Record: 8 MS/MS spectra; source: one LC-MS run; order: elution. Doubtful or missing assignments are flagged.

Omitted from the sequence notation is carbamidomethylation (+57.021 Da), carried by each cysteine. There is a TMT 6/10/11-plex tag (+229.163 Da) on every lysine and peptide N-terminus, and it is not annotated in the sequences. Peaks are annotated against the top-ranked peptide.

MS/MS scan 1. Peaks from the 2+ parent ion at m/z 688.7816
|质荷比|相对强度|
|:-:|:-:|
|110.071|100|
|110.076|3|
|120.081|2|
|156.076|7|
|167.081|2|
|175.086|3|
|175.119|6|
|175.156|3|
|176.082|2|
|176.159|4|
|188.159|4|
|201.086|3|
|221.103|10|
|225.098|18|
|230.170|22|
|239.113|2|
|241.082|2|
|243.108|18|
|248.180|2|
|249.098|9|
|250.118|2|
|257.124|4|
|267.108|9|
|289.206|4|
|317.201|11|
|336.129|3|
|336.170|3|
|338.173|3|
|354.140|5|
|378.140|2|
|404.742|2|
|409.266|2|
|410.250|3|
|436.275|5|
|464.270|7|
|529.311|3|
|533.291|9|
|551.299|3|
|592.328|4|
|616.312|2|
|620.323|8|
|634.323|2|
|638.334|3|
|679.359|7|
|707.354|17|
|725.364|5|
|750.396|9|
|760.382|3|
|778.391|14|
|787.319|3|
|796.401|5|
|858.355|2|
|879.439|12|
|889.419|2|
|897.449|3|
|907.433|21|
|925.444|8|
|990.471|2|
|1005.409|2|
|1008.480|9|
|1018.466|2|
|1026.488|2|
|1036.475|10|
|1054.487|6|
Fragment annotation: y2 at 243.11; b1 at 317.20; b2 at 464.27; b3 at 551.30; b4 at 638.33; b7 at 1005.41; y2-H2O at 225.10; y3-H2O at 354.14; b3-H2O at 533.29; b4-H2O at 620.32; b5-H3PO4 at 707.35; b5-H2O at 787.32; b6-H3PO4 at 778.39; b6-H2O at 858.36; b7-H3PO4 at 907.43; b8-H3PO4 at 1036.48; a1 at 289.21; a2 at 436.28; int AE at 201.09; int EH-CO at 239.11; int EH-H2O at 249.10; int EH at 267.11; imm(H) at 110.07; imm(F) at 120.08; whole tag at 230.17
Sequence: SFSSS[Phospho]AEEHS
Probability correct: 70%
Competing matches: SFSS[Phospho]SAEEHS (15%); SFSSSAEEHS[Phospho] (10%)
Too few site-determining ions to place the modification firmly.
Protein: Small glutamine-rich tetratricopeptide repeat-containing protein beta (SGTB, Q96EQ0)

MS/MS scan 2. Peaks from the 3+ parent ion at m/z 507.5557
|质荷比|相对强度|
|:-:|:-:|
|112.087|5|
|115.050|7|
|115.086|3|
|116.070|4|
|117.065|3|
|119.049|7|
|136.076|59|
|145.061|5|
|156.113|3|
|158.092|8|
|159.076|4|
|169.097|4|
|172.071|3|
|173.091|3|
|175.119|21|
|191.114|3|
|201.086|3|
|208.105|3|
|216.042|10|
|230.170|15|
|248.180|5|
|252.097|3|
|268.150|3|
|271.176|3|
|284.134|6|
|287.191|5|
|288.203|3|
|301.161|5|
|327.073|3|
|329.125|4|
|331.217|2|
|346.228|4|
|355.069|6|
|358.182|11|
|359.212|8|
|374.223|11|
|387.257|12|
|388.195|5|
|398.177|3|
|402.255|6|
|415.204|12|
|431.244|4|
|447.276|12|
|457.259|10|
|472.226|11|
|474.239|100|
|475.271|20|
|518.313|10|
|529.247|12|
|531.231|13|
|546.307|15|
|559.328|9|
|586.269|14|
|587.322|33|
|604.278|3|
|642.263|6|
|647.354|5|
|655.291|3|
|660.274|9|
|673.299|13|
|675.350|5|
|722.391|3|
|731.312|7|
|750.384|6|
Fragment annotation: y1 at 175.12; b1 at 359.21; b2 at 474.24; b3 at 587.32; b4 at 750.38; y1-NH3 at 158.09; y3-H3PO4 at 301.16; y4-H3PO4 at 358.18; y5-H3PO4 at 415.20; y5-H3PO4++ at 208.11; y6-H3PO4 at 472.23; y7-H3PO4 at 529.25; y8-H3PO4 at 586.27; y9-H3PO4 at 673.30; a1 at 331.22; a3 at 559.33; a4 at 722.39; int GG at 115.05; int SG-CO at 117.07; int SG at 145.06; int GGG at 172.07; imm(R-NH3) at 112.09; imm(Y) at 136.08; whole tag at 230.17
Sequence: EDIYSGGGGGGS[Phospho]R
Probability correct: 95%
Competing matches: n/a
Share of listed intensity explained: 60%
Protein: Heterogeneous nuclear ribonucleoprotein A0 (HNRNPA0, Q13151)

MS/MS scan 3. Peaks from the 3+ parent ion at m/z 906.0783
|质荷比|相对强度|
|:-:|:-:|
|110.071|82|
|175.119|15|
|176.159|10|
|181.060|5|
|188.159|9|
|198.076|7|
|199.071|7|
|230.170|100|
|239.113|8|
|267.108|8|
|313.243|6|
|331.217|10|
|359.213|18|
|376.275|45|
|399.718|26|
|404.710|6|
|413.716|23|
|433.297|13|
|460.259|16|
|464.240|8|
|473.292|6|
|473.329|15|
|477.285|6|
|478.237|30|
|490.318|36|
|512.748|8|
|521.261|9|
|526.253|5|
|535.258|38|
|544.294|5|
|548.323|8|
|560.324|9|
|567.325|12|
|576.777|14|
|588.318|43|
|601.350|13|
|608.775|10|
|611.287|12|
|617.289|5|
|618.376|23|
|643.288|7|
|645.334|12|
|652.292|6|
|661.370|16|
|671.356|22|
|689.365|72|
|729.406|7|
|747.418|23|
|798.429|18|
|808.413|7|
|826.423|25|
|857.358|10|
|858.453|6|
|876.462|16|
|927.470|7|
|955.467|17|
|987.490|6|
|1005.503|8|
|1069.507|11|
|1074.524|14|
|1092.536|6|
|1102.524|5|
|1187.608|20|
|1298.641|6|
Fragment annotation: y1 at 376.28; y2 at 490.32; y3 at 618.38; y4 at 747.42; y5 at 876.46; y6 at 1005.50; b1 at 359.21; b2 at 460.26; b3 at 588.32; b4 at 689.37; b5 at 826.42; b5++ at 413.72; b6 at 955.47; b6++ at 478.24; b7 at 1069.51; b7++ at 535.26; b8++ at 608.78; b9++ at 652.29; y2-NH3 at 473.29; y3-NH3 at 601.35; y4-H2O at 729.41; y5-H2O at 858.45; y6-H2O at 987.49; y7-H3PO4 at 1074.52; y8-H3PO4 at 1187.61; b4-H2O at 671.36; b5-H2O at 808.41; b5-H2O++ at 404.71; b7-H2O++ at 526.25; a1 at 331.22; a3 at 560.32; a4 at 661.37; a5 at 798.43; a6 at 927.47; int TH at 239.11; int HE at 267.11; imm(H) at 110.07; whole tag at 230.17
Sequence: ETQTHENM[Oxidation]SQLS[Phospho]EEEQNK
Probability correct: 80%
Competing matches: ETQTHENM[Oxidation]S[Phospho]QLSEEEQNK (20%)
Too few site-determining ions to place the modification firmly.
Protein: Kanadaptin (SLC4A1AP, Q9BWU0)

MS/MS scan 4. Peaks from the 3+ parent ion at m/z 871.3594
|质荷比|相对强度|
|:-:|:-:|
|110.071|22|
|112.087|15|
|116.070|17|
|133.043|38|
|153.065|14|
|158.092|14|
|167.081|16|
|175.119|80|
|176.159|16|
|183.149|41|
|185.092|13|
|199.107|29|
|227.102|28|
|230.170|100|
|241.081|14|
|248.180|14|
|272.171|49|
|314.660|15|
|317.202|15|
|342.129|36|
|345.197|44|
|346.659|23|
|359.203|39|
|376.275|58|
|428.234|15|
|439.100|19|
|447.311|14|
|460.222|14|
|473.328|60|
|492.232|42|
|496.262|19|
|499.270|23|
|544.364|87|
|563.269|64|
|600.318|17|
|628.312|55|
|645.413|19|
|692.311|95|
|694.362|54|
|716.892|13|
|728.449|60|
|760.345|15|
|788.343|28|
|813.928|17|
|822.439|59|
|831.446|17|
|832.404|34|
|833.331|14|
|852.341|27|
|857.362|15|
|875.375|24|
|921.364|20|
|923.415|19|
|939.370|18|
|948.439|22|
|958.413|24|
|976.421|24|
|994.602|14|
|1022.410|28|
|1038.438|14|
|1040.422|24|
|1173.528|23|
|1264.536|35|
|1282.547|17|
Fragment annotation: y1 at 175.12; y2 at 272.17; y3 at 359.20; y4 at 496.26; y6 at 694.36; b1 at 345.20; b2 at 492.23; b3 at 563.27; b4 at 692.31; b5 at 852.34; b6 at 939.37; b7 at 1040.42; y1-NH3 at 158.09; y8-H3PO4 at 923.42; y9-H3PO4 at 1038.44; y11-H3PO4 at 1264.54; y17-H3PO4++ at 976.42; b2-CH4SO at 428.23; b3-CH4SO at 499.27; b4-CH4SO at 628.31; b5-CH4SO at 788.34; b6-CH4SO at 875.38; b6-H2O at 921.36; b7-H2O at 1022.41; a1 at 317.20; int PED at 342.13; imm(H) at 110.07; imm(R-NH3) at 112.09; imm(C(cam)) at 133.04; whole tag at 230.17
Sequence: DM[Oxidation]AECSTPLPEDCS[Phospho]PTHSPR
Probability correct: 99%
Competing matches: n/a
Share of listed intensity explained: 55%
Protein: A-kinase anchor protein 13 (AKAP13, Q12802)

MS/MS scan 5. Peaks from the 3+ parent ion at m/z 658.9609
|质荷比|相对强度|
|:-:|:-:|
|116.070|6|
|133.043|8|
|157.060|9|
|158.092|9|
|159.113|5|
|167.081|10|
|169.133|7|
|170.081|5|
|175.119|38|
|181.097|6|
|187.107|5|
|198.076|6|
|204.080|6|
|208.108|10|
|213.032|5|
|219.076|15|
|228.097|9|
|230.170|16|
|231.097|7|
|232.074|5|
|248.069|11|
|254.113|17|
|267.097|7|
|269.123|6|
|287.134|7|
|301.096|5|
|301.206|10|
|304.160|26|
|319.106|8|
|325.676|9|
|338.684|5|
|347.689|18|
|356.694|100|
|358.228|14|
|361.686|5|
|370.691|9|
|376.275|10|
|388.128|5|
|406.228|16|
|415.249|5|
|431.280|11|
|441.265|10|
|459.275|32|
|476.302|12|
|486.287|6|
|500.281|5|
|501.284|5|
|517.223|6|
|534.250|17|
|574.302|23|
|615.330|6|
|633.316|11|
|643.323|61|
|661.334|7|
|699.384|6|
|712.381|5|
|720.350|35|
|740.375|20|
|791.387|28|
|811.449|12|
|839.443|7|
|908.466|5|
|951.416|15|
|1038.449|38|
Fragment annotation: y1 at 175.12; y2 at 304.16; y4 at 534.25; y5 at 633.32; y6 at 720.35; y7 at 791.39; y8 at 951.42; y9 at 1038.45; b1 at 301.21; b2 at 358.23; b3 at 459.28; b4 at 574.30; y1-NH3 at 158.09; y2-NH3 at 287.13; y4-NH3 at 517.22; b3-H2O at 441.27; b5-H3PO4 at 643.32; b6-H3PO4 at 740.38; b7-H3PO4 at 839.44; a3 at 431.28; int VS-CO at 159.11; int VS at 187.11; int CA-CO at 204.08; int TE at 231.10; int CA at 232.07; int SC at 248.07; int SCA-H2O at 301.10; int SCA at 319.11; imm(C(cam)) at 133.04; whole tag at 230.17
Sequence: AGTDS[Phospho]PVSCASVTEER
Probability correct: 99%
Competing matches: n/a
Share of listed intensity explained: 57%
Protein: Cell division cycle-associated protein 2 (CDCA2, Q69YH5)

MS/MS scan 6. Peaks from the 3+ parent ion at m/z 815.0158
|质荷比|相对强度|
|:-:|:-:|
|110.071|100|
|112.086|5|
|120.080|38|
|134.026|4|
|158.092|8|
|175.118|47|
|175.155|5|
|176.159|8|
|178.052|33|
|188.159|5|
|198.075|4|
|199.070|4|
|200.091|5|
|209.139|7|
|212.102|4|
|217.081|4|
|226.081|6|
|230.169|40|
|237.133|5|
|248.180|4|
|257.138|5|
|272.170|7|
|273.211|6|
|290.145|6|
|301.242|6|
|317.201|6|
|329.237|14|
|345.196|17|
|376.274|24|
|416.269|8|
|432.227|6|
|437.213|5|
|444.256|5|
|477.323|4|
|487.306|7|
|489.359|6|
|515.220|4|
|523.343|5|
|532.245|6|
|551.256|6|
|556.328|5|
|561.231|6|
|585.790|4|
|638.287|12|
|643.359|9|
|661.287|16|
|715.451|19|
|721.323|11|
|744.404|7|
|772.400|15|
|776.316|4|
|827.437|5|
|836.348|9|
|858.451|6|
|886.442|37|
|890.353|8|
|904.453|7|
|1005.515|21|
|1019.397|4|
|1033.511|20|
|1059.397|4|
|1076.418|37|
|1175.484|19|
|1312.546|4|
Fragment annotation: y1 at 175.12; y2 at 290.15; y4 at 532.25; y5 at 661.29; y6 at 776.32; y7 at 890.35; y8 at 1019.40; y9 at 1076.42; y10 at 1175.48; y11 at 1312.55; b1 at 329.24; b2 at 416.27; b3 at 487.31; y1-NH3 at 158.09; y4-NH3 at 515.22; y9-NH3 at 1059.40; b4-H3PO4 at 556.33; b5-H3PO4 at 643.36; b6-H3PO4 at 772.40; b7-H3PO4 at 886.44; b8-H3PO4 at 1033.51; b9-H3PO4++ at 585.79; a1 at 301.24; int SE-H2O at 199.07; int HV-CO at 209.14; int SE at 217.08; int HV at 237.13; imm(H) at 110.07; imm(R-NH3) at 112.09; imm(F) at 120.08; whole tag at 230.17
Sequence: VSAS[Phospho]SENFHVGENDENQDR
Probability correct: 60%
Competing matches: VSASS[Phospho]ENFHVGENDENQDR (40%)
Too few site-determining ions to place the modification firmly.
Protein: Sodium- and chloride-dependent neutral and basic amino acid transporter B(0+) (SLC6A14, Q9UN76)

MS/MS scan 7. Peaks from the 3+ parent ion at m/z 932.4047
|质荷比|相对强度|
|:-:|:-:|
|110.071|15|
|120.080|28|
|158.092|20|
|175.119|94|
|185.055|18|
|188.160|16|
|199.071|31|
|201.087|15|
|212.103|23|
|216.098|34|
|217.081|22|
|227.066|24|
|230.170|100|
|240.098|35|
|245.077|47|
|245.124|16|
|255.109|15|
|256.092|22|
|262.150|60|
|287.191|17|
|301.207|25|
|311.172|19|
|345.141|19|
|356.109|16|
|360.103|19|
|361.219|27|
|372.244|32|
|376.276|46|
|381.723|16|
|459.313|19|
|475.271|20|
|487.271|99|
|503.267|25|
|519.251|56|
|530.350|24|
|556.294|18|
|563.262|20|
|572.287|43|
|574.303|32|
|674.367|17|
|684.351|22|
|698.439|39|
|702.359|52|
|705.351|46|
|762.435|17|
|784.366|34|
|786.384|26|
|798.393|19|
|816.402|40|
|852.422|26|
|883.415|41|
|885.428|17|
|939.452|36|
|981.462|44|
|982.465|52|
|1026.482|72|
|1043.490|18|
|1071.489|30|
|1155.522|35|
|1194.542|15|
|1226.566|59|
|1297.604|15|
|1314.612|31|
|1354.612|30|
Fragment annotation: y1 at 175.12; y2 at 262.15; y3 at 361.22; y6 at 705.35; y7 at 852.42; y8 at 939.45; y9 at 1026.48; y10 at 1155.52; y11 at 1226.57; y12 at 1297.60; y13 at 1354.61; b1 at 301.21; b2 at 372.24; b3 at 487.27; b4 at 574.30; b5 at 702.36; b6 at 816.40; y1-NH3 at 158.09; y2-NH3 at 245.12; b4-H2O at 556.29; b5-H2O at 684.35; b6-H2O at 798.39; b7-H3PO4 at 885.43; b9-H3PO4 at 1071.49; a5 at 674.37; int ES-H2O at 199.07; int AE at 201.09; int SQ at 216.10; int ES at 217.08; int SQE at 345.14; imm(F) at 120.08; whole tag at 230.17
Sequence: AADSQNS[Phospho]GEGNTGAAESSFSQEVSR
Probability correct: 98%
Competing matches: n/a
Share of listed intensity explained: 58%
Protein: Nucleoprotein TPR (TPR, P12270)

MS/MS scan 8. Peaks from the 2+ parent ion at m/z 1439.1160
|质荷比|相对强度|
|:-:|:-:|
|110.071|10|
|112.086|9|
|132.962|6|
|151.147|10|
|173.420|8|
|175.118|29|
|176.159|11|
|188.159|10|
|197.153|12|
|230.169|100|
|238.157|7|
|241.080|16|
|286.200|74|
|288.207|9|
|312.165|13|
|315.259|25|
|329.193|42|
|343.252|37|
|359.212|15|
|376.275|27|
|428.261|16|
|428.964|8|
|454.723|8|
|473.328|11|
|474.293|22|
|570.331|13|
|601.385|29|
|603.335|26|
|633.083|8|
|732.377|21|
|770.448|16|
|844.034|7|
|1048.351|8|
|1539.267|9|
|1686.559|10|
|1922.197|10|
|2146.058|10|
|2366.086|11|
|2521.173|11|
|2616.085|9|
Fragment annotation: y1 at 175.12; y3 at 329.19; y4 at 428.26; y6 at 570.33; y8 at 770.45; b1 at 343.25; b2 at 474.29; b3 at 603.34; b4 at 732.38; y3-NH3 at 312.17; a1 at 315.26; imm(R-NH3) at 112.09; whole tag at 230.17
Sequence: IMEET[Phospho]SGM[Oxidation]EEEEEEESIAAVPGR
Probability correct: 45%
Competing matches: IMEETS[Phospho]GM[Oxidation]EEEEEEESIAAVPGR (45%)
Too few site-determining ions to place the modification firmly.
Protein: Bromodomain adjacent to zinc finger domain protein 2A (BAZ2A, Q9UIF9)

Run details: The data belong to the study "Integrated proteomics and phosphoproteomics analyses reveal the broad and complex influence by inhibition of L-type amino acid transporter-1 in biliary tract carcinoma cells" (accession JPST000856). The sample was prepared from Homo sapiens. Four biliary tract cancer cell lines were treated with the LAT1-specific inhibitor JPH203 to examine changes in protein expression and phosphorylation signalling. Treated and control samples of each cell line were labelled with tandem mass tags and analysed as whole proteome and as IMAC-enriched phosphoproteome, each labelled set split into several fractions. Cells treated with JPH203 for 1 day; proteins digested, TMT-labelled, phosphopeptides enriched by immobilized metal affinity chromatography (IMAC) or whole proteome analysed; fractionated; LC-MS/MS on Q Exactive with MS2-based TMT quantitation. The sample: strain: KKU-100; material: biliary tract cancer cells; extract: IMAC phosphopeptide enrichment. Digestion protease: trypsin. Measurements were performed with Q Exactive as the instrument.